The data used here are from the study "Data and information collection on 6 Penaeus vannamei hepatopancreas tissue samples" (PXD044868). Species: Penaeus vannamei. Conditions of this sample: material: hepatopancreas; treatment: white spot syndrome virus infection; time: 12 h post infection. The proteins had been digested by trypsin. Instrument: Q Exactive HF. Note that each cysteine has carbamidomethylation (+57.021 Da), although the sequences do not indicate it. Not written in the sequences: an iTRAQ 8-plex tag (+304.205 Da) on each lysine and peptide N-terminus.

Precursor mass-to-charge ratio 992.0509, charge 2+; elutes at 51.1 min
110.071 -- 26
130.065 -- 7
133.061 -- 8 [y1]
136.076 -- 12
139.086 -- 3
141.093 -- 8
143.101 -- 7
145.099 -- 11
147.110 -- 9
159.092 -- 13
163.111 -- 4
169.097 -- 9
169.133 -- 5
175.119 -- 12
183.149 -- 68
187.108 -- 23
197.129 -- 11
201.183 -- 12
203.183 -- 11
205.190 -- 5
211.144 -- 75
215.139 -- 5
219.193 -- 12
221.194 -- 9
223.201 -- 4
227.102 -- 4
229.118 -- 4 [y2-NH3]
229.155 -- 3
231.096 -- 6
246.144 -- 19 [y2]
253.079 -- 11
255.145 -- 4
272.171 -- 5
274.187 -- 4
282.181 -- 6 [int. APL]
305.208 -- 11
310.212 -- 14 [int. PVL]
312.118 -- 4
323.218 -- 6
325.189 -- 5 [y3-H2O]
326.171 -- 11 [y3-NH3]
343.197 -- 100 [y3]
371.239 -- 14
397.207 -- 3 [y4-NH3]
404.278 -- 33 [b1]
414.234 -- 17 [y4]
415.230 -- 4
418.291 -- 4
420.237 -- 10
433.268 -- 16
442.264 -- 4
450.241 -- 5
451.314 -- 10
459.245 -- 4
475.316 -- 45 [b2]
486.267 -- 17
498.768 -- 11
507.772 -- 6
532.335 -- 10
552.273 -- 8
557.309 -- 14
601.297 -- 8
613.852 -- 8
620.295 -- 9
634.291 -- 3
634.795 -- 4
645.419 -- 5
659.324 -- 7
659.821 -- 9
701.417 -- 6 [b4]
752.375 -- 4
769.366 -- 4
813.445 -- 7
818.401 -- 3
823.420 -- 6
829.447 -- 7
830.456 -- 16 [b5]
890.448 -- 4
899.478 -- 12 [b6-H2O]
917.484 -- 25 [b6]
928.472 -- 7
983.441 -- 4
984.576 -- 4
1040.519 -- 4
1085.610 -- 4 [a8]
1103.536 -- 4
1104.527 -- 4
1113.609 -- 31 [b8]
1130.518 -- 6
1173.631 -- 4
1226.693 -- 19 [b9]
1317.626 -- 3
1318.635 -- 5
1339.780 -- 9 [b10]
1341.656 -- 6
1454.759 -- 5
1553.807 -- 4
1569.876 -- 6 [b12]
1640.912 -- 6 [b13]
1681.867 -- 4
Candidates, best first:
- VAPEESPVLLTEAPLN	very strong, 99%
Modified residues: only the fixed ones; Elemental formula: C82[13C]7H147N20[15N]O29; Precursor mass error: -0.3 ppm; Matched intensity: 36%; Cleavages seen: 12 of 15; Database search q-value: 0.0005; Peptide ends: one end was not made by the enzyme; Order not fixed by the main ion series: P3-E4, P7-V8, T11-E12